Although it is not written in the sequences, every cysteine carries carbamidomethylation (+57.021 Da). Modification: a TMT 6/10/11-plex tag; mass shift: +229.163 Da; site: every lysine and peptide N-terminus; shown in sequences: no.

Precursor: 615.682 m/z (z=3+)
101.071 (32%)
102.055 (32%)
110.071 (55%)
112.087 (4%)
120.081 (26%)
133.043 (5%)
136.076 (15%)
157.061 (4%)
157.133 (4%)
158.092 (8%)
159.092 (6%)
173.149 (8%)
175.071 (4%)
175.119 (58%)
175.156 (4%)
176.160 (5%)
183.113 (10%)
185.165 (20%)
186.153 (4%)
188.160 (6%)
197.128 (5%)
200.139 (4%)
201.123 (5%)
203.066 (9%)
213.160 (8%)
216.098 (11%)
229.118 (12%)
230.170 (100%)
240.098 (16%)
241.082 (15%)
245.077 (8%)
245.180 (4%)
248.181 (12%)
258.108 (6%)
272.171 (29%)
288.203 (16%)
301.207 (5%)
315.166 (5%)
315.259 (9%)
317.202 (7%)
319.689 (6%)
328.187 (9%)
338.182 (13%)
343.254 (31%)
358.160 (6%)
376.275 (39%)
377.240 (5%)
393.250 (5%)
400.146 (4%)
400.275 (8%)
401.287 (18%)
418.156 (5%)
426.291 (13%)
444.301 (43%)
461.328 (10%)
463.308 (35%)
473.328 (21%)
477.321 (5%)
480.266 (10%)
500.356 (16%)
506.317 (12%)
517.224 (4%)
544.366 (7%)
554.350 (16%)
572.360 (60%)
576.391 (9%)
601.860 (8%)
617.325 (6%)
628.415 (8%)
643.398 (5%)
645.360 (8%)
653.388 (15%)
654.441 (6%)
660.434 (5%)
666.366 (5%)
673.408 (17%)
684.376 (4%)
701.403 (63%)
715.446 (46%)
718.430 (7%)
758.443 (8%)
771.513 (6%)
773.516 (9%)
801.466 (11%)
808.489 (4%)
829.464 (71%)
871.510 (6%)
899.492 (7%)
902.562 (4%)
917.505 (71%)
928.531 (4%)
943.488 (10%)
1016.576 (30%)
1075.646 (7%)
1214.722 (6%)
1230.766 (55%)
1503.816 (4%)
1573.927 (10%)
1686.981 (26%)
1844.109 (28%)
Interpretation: LTQEQVSDSQVLIR - 99%
Molecular formula: C76[13C]4H138N21[15N]O27 | Matched intensity: 51% | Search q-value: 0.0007 | Protein match: ER membrane protein complex subunit 3 (EMC3, Q9P0I2) | Neutral mass: 1844.024 Da | Order taken from the database: S7-D8
Ions assigned: y1 (175.119), y2 (288.203), y3 (401.287), y4 (500.356), y5 (628.415), y6 (715.446), y8 (917.505), y9 (1016.576), b1 (343.254), b2 (444.301), b3 (572.360), b4 (701.403), b5 (829.464), b6 (928.531), y1-NH3 (158.092), y8-H2O (899.492), b2-H2O (426.291), b3-H2O (554.350), b4-NH3 (684.376), a1 (315.259), a3 (544.366), a4 (673.408), a5 (801.466), internal-QVS (315.166), internal-SDSQ (418.156), imm. Q (101.071), imm. E (102.055), imm. R-NH3 (112.087), whole tag (230.170)

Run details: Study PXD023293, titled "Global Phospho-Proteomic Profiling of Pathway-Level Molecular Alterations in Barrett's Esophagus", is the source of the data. The biological material was derived from Homo sapiens. Experimental condition: material: esophageal biopsy; multiplexed: Barrett's esophagus, paired adjacent normal and non-Barrett's control biopsies. Protease: trypsin. For these measurements the instrument was Q Exactive HF-X. Fragment m/z values are singly charged equivalents where a charge could be assigned, and as recorded otherwise.